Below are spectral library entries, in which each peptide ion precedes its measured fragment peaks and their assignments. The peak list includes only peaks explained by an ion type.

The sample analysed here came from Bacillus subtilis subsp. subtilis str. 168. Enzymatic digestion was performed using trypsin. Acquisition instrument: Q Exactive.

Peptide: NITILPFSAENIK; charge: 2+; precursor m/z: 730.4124
[120.081, 201] imm. F,
[129.103, 127] y1-H2O,
[130.087, 52] y1-NH3,
[147.113, 104] y1,
[187.145, 231] internal IT-CO,
[197.129, 65] internal IT-H2O,
[200.140, 999] a2,
[215.139, 241] internal IT,
[217.134, 42] internal PF-CO,
[228.134, 559] b2,
[244.095, 27] internal EN,
[245.128, 37] internal PF,
[301.187, 26] a3,
[310.213, 35] internal ITI-H2O,
[311.172, 745] b3-H2O,
[328.224, 34] internal ITI,
[329.182, 237] b3,
[332.161, 34] internal PFS,
[374.239, 77] y3,
[424.255, 391] b4-H2O,
[442.265, 117] b4,
[453.238, 48] y8(2+),
[503.283, 54] y4,
[532.241, 54] internal PFSAE,
[574.319, 41] y5,
[661.350, 69] y6,
[808.420, 44] y7,
[888.450, 30] y8-NH3,
[905.475, 914] y8,
[1018.556, 296] y9,
[1131.634, 64] y10,
[1232.688, 280] y11
Estimated confidence: 99%

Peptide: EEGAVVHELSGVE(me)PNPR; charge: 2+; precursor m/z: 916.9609
[110.072, 280] imm. H,
[171.114, 42] internal AV,
[175.119, 95] y1,
[228.135, 83] internal GAV,
[237.134, 96] internal VH,
[241.080, 37] b2-H2O,
[255.145, 135] y2-NH3,
[258.108, 54] internal EGA,
[259.093, 41] b2,
[267.108, 161] internal HE,
[272.171, 155] y2,
[298.105, 98] b3-H2O,
[316.113, 106] b3,
[357.176, 82] internal EGAV,
[359.156, 37] a4,
[366.177, 77] internal VHE,
[369.140, 294] b4-H2O,
[387.149, 237] b4,
[458.224, 127] a5,
[466.237, 59] y4-NH3,
[468.208, 135] b5-H2O,
[483.269, 222] y4,
[486.216, 226] b5,
[585.286, 100] b6,
[624.816, 79] y11(2+),
[626.324, 172] y5,
[722.343, 134] b7,
[725.391, 42] y6,
[782.413, 184] y7,
[851.392, 104] b8,
[869.449, 523] y8,
[908.455, 97] parent-NH3(2+),
[964.476, 84] b9,
[982.526, 593] y9,
[1111.570, 599] y10,
[1189.566, 40] b12-H2O,
[1207.599, 101] b12,
[1248.633, 999] y11,
[1347.697, 495] y12,
[1446.782, 40] y13,
[1832.906, 412] parent
Estimated confidence: 90%

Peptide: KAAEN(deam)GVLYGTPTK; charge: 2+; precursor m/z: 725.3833
[129.103, 999] y1-H2O,
[130.087, 116] y1-NH3,
[147.113, 249] y1,
[182.128, 75] b2-H2O,
[183.114, 93] b2-NH3,
[200.140, 69] b2,
[248.161, 73] y2,
[253.166, 94] b3-H2O,
[345.214, 669] y3,
[446.262, 58] y4,
[503.282, 120] y5,
[515.244, 139] b5,
[666.349, 81] y6,
[779.432, 111] y7,
[935.524, 231] y9,
[1250.630, 76] y12,
[1321.682, 85] y13
Estimated confidence: 99%